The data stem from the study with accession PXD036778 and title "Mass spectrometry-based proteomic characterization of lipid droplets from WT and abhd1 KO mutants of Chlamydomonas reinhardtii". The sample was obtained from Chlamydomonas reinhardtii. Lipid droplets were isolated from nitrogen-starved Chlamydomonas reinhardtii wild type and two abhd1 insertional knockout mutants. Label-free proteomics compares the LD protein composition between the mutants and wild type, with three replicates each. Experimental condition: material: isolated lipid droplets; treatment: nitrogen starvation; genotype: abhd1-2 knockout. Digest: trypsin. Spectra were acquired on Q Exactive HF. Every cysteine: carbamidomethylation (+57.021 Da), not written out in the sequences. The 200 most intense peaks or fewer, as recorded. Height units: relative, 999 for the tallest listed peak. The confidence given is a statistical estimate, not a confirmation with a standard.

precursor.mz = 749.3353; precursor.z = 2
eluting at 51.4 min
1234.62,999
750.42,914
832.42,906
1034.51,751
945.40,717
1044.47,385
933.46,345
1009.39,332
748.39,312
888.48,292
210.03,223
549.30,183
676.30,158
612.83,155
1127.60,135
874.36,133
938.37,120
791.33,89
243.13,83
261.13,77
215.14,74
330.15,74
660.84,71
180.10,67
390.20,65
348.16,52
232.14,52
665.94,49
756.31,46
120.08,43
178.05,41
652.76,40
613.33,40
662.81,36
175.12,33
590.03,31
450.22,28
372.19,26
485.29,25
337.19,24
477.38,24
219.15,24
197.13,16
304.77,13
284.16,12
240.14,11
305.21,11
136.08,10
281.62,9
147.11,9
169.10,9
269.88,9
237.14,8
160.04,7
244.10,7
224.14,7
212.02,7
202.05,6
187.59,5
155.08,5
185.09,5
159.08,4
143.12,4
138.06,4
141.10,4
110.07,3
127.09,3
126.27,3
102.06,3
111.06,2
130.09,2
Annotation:
ion	m/z
y1	175.12
y2	232.14
y6	676.30
y7	791.33
y8	938.37
y9	1009.39
b2	243.13
b3	390.20
y3-NH3	330.15
y8-CH4SO	874.36
y9-CH4SO	945.40
y10-CH4SO	1044.47
b3-H2O	372.19
a1	102.06
a2	215.14
imm. F	120.08
Proposed peptides:
* ELFVAM(+15.99)DTNNDGR [almost certain]
Modifications: oxidation on M6
Formula: C61H96N18O24S
Monoisotopic mass: 1496.6566 Da
Share of listed intensity explained: 28%
Bond coverage: 8 of 12
Observed mass: 1496.656 Da
Likely interfering peptide: IM(+15.99)SLTTPADVSSTR (2+, m/z 747.88): b2 261.13, b3 348.16, y5 549.30, y8 832.42, y9 933.46, y10 1034.51, y12 1234.62